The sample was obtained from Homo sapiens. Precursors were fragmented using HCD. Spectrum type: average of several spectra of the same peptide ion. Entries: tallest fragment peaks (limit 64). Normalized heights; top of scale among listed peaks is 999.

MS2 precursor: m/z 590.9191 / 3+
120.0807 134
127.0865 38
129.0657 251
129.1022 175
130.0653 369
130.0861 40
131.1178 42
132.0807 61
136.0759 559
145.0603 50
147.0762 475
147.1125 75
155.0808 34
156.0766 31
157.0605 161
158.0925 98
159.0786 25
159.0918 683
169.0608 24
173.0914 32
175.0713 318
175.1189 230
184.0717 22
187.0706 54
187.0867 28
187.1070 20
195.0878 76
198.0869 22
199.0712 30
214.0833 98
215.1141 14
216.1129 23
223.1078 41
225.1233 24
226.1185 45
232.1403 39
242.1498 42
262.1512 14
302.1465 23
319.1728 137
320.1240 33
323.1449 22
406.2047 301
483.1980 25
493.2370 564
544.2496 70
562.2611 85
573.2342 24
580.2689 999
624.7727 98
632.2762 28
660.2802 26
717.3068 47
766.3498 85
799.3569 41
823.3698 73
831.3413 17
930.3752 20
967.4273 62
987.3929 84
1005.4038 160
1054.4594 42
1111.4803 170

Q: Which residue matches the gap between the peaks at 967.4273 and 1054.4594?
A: gap=87.0321; residue=serine (S); residue mass=87.0320

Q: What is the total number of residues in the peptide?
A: It has 18 residues.

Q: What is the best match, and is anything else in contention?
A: SSYGQHGSGSGWSSSSGR, 99%

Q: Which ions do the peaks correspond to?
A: 175.1189 -> y1, 232.1403 -> y2, 319.1728 -> y3, 406.2047 -> y4, 493.2370 -> y5, 580.2689 -> y6, 766.3498 -> y7, 823.3698 -> y8, 967.4273 -> y10, 1054.4594 -> y11, 1111.4803 -> y12, 624.7727 -> y13^2, 175.0713 -> b2, 660.2802 -> b6, 1005.4038 -> b11, 158.0925 -> y1-NH3, 215.1141 -> y2-NH3, 302.1465 -> y3-NH3, 562.2611 -> y6-H2O, 157.0605 -> b2-H2O, 320.1240 -> b3-H2O, 930.3752 -> b10-H2O, 987.3929 -> b11-H2O, 147.0762 -> a2, 632.2762 -> a6, 145.0603 -> int GS, 195.0878 -> int HG, 323.1449 -> int GQH, 136.0759 -> Imm-Y, 159.0918 -> Imm-W

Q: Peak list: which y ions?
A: y1, y2, y3, y4, y5, y6, y7, y8, y10, y11, y12 and y13.

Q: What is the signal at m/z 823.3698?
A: Identity of m/z 823.3698: y8 - the last 8 residues (GWSSSSGR), charge 1+.